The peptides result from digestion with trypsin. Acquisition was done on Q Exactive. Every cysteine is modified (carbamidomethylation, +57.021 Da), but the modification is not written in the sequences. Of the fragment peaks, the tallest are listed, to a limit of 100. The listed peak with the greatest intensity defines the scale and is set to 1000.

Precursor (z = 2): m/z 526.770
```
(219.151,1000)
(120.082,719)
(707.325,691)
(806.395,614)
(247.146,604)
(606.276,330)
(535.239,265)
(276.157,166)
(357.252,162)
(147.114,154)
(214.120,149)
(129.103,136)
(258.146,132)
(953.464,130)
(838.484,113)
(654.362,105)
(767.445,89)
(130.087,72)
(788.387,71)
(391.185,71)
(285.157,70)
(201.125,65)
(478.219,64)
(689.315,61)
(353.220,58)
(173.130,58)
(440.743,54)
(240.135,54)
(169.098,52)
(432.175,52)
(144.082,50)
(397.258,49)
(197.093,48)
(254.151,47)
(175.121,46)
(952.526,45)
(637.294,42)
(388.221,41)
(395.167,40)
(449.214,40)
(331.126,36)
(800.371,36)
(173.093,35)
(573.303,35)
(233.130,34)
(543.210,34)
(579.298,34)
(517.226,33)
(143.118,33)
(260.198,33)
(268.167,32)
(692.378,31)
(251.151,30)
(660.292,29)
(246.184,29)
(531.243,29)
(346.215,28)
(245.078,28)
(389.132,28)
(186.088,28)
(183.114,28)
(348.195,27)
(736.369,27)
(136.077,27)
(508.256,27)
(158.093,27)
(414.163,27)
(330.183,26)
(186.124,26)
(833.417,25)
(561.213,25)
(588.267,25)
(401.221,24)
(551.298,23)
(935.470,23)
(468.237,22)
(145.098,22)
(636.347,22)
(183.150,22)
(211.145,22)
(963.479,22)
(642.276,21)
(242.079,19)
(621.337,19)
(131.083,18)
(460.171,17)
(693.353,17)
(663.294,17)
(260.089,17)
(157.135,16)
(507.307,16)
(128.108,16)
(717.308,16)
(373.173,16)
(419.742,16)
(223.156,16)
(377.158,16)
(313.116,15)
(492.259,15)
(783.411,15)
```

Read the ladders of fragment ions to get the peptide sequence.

The 2+ precursor ion, m/z 526.770, has neutral mass 1051.525 Da.

y ladder from the C-terminus, baseline water + proton = 19.018:
y1 147.114: +128.096 = K
y2 276.157: +129.043 = E
y3 391.185: +115.028 = D
y4 478.219: +87.034 = S
y5 535.239: +57.020 = G
y6 606.276: +71.037 = A
y7 707.325: +101.049 = T
y8 806.395: +99.070 = V
y9 953.464: +147.069 = F
From the end of the y ladder to the whole peptide (MH+): 99.07 = V

Here is the b series, read from the N-terminus and starting from a proton (1.007):
b2 247.146: +246.139 = tentatively F + V, order unknown
b3 346.215: +99.069 = V

The spectrum is assigned to VFVTAGSDEK, calculated mass 1051.519 Da.

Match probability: 99%
Interpreted peaks:
- 219.151: a2+
- 120.082: imm(F)
- 707.325: y7+
- 806.395: y8+
- 247.146: b2+
- 606.276: y6+
- 535.239: y5+
- 276.157: y2+
- 147.114: y1+
- 129.103: y1-H2O+
- 258.146: y2-H2O+
- 953.464: y9+
- 130.087: y1-NH3+
- 788.387: y8-H2O+
- 391.185: y3+
- 201.125: internal VT
- 478.219: y4+
- 689.315: y7-H2O+
- 173.130: internal VT-CO
- 331.126: internal AGSD
- 173.093: internal TA
- 517.226: y5-H2O+
- 346.215: b3+
- 245.078: internal DE
- 389.132: internal GSDE
- 183.114: internal VT-H2O
- 348.195: internal FVT
- 330.183: internal FVT-H2O
- 588.267: y6-H2O+
- 145.098: internal TA-CO
- 242.079: internal GSD-H2O
- 260.089: internal GSD
- 373.173: y3-H2O+